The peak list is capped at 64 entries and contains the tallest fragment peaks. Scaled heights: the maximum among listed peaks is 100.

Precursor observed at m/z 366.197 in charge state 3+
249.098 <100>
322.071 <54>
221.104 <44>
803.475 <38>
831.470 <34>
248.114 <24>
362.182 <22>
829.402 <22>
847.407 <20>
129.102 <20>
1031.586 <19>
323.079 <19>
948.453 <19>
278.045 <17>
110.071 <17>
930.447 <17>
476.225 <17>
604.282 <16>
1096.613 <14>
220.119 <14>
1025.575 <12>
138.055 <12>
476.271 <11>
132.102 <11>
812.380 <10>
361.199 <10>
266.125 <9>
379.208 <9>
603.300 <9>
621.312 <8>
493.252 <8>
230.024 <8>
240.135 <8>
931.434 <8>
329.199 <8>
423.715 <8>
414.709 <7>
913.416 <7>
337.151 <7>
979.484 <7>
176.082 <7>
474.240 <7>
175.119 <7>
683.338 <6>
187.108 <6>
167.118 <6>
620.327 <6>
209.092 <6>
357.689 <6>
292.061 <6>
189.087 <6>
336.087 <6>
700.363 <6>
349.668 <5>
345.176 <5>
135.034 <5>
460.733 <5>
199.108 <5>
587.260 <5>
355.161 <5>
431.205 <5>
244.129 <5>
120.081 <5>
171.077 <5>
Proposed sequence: QHLNQKDTL, 0.99
Share of listed intensity explained: 40%
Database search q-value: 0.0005
From protein: HLA class II histocompatibility antigen, DM beta chain (HLA-DMB, P28068)
Taxon: Homo sapiens
Annotation:
m/z 110.071: immonium H
m/z 132.102: y1
m/z 244.129: KD internal
m/z 248.114: b2-18
m/z 249.098: b2-17
m/z 266.125: b2
m/z 345.176: KDT internal
m/z 361.199: b3-18
m/z 362.182: b3-17
m/z 379.208: b3
m/z 423.715: b7-18^2+
m/z 474.240: b8-18^2+
m/z 476.225: b4-17
m/z 476.271: y4
m/z 493.252: b4
m/z 603.300: b5-18
m/z 604.282: b5-17
m/z 621.312: b5
m/z 700.363: y6-18
m/z 847.407: b7-17
m/z 948.453: b8-17

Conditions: Sample from Homo sapiens. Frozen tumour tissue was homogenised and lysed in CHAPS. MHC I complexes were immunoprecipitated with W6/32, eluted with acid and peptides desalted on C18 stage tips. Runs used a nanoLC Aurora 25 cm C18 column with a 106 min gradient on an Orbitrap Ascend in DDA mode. Conditions of this sample: material: primary tumor tissue (colon); clinical group: colorectal adenocarcinoma; extract: HLA class I peptides (W6/32 immunoprecipitation). Was there a digestion step? No, the peptides were measured without protease treatment. Instrument: Orbitrap Ascend.